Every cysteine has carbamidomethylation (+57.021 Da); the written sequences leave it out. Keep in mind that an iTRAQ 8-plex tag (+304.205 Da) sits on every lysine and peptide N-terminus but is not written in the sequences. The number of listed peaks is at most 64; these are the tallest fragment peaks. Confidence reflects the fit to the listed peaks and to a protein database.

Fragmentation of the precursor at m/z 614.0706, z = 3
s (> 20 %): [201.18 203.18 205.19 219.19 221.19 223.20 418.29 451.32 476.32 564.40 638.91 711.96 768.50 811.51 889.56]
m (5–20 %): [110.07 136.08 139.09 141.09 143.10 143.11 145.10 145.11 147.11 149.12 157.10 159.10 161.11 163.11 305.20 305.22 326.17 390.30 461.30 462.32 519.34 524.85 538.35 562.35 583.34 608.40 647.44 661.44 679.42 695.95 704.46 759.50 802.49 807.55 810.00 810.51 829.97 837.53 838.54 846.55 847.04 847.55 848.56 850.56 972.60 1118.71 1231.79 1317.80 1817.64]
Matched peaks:
451.32  y(1) +K
564.40  y(2) +L
679.42  y(3) +D
889.56  y(5) +PL
711.96  y(7)^2 +TK
418.29  b(1) +I
519.34  b(2) +T
476.32  b(3)^2 +K
524.85  b(4)^2 +P
638.91  b(6)^2 +LD
390.30  a(1)
326.17  internal-PLD
305.22  whole tag
Hits:
#1 ITKPLDLK, 99%
Elemental formula: C64[13C]21H150N19[15N]3O21
Precursor error: -3.4 ppm
Backbone bonds with an ion: 7 of 7
Neutral mass: 1839.190 Da
Order not shown by the fragments: none

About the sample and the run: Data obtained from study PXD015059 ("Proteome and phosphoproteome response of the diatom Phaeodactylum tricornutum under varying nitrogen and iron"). The sample was obtained from Phaeodactylum tricornutum. The sample: material: cells; fraction: fraction 3. Acquisition instrument: LTQ Orbitrap Velos.